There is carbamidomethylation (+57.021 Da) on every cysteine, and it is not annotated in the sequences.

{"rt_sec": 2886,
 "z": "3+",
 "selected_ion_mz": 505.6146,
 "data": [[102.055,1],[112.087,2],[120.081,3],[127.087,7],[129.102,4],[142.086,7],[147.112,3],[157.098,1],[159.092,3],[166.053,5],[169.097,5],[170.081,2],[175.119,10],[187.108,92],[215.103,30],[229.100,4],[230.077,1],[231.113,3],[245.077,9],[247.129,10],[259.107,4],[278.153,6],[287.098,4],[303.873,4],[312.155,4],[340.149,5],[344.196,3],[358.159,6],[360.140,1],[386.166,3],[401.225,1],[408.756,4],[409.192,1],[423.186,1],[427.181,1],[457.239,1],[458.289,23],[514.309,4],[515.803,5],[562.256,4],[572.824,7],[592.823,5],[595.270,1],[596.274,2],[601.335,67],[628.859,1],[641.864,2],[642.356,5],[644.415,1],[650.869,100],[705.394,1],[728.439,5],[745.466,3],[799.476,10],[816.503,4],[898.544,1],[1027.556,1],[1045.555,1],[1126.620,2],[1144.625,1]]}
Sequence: DVVGNDVATILSRR
Match confidence: very strong
Mods: none
Formula: C63H111N21O22
Monoisotopic mass: 1513.8213 Da
Explained intensity: 78%
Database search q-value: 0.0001
From protein: Actin-binding protein WASF2 (WASF2, Q9Y6W5)
Residues: 463-476
Taxon: Homo sapiens
Residues whose order the peaks leave open: D1-V2, I10-R13
Assignments:
  112.087 imm(R-NH3)
  129.102 int VG-CO
  157.098 int VG
  175.119 y1
  187.108 a2
  215.103 b2
  230.077 int ND
  287.098 int GND
  386.166 int VGND
  401.225 y3-NH3
  408.756 y7++
  458.289 y8++
  514.309 y4-NH3
  515.803 y9++
  572.824 y10++
  592.823 y11-NH3++
  601.335 y11++
  641.864 y12-H2O++
  642.356 y12-NH3++
  644.415 y5
  650.869 y12++
  728.439 y6-NH3
  745.466 y6
  799.476 y7-NH3
  816.503 y7
  898.544 y8-NH3

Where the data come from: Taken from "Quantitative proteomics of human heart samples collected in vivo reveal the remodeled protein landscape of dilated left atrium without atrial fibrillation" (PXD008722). Sample origin: Homo sapiens. Digestion enzyme: trypsin. MS/MS on Q Exactive, fragmentation by HCD.